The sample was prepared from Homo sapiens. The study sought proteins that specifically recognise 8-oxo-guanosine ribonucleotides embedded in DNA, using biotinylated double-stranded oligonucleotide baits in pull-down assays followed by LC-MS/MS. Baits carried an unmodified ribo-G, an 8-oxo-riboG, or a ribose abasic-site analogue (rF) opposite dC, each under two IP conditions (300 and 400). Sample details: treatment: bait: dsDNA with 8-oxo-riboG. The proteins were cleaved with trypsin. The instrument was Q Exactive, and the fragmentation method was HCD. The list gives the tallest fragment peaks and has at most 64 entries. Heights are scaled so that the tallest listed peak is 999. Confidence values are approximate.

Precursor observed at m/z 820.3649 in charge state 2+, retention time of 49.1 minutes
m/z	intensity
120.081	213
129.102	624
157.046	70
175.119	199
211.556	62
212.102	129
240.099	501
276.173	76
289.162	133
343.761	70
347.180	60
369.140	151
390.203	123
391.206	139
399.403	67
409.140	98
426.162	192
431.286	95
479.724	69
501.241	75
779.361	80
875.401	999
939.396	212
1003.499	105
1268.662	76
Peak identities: 175.119 = y_1; 289.162 = y_2; 939.396 = y_7; 240.099 = b_2; 369.140 = b_3; 426.162 = b_4; 501.241 = y_4-CH4SO; 875.401 = y_7-CH4SO; 1003.499 = y_8-CH4SO; 212.102 = a_2; 120.081 = imm F
Interpretation: [-17.0265]-QQEGFKPNYM[+15.9949]ENR (confidence 99%)
Mods: cyclisation to pyroglutamate on the N-terminus and oxidation on M10 | Formula: C70H102N20O24S | Calculated mass: 1638.7097 Da | Precursor error: +3.4 ppm | Bond coverage: 6 of 12 | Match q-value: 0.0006 | Precursor neutral mass: 1638.715 Da | Stretches of unproven order: Q1-Q2, F5-K6, P7-E11